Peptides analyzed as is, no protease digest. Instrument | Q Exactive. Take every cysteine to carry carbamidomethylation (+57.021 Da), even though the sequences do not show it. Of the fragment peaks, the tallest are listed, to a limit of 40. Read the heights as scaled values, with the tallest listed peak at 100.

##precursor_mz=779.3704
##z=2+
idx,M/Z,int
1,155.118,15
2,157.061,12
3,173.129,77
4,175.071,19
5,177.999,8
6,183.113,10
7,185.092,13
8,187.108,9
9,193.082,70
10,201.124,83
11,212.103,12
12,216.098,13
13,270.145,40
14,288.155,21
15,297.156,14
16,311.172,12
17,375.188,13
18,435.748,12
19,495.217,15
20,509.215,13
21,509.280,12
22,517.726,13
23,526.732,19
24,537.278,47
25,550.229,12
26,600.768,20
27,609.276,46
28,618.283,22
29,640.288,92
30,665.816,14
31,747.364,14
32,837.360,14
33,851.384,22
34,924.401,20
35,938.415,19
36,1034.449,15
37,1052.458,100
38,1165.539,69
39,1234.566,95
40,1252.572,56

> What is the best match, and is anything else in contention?
ASIAHCPNSNLSLSS
Est. probability: 0.99

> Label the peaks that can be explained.
173.129 -> internal-SI-CO, 175.071 -> y2-H2O, 183.113 -> internal-SI-H2O, 193.082 -> y2, 201.124 -> internal-SI, 212.103 -> internal-PN, 288.155 -> y3-H2O, 375.188 -> y4-H2O, 517.726 -> b10-H2O²⁺, 526.732 -> b10²⁺, 618.283 -> b12-NH3²⁺, 640.288 -> b6, 851.384 -> b8, 938.415 -> b9, 1034.449 -> b10-H2O, 1052.458 -> b10, 1165.539 -> b11, 1234.566 -> b12-H2O, 1252.572 -> b12